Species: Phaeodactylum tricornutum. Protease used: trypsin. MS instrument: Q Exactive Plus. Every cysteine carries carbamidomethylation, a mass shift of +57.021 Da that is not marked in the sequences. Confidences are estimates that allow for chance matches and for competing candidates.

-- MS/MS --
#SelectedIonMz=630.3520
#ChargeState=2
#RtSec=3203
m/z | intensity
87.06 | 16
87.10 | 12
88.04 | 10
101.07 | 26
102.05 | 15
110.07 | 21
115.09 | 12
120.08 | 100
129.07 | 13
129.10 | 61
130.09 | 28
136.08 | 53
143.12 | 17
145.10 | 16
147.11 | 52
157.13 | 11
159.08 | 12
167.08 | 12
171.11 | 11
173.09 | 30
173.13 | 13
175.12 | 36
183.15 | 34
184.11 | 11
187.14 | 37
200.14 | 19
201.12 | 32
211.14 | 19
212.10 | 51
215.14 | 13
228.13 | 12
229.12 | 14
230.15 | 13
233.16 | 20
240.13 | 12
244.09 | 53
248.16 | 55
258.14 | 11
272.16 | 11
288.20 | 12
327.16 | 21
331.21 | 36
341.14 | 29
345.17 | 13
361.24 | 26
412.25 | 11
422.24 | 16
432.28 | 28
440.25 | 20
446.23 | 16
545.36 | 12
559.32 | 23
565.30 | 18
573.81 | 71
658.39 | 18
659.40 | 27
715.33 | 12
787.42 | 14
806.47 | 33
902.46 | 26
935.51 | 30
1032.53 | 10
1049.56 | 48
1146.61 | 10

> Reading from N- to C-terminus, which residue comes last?
Lysine (K).

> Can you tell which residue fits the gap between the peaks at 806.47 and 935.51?
They sit 129.04 apart, and that matches glutamate (E) (residue mass 129.04).

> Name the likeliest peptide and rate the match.
LPNEFNLALTK (prob. 99%)

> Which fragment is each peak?
87.06 [imm(N)], 102.05 [imm(E)], 120.08 [imm(F)], 129.10 [y1-18], 130.09 [y1-17], 147.11 [y1], 183.15 [a2], 211.14 [b2], 230.15 [y2-18], 248.16 [y2], 341.14 [int. PNE], 361.24 [y3], 412.25 [int. NLAL], 432.28 [y4], 545.36 [y5], 565.30 [y10-17^2], 573.81 [y10^2], 659.40 [y6], 715.33 [b6], 806.47 [y7], 935.51 [y8], 1032.53 [y9-17], 1049.56 [y9], 1146.61 [y10]

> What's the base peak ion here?
m/z 120.08, ion imm(F), the immonium ion of phenylalanine.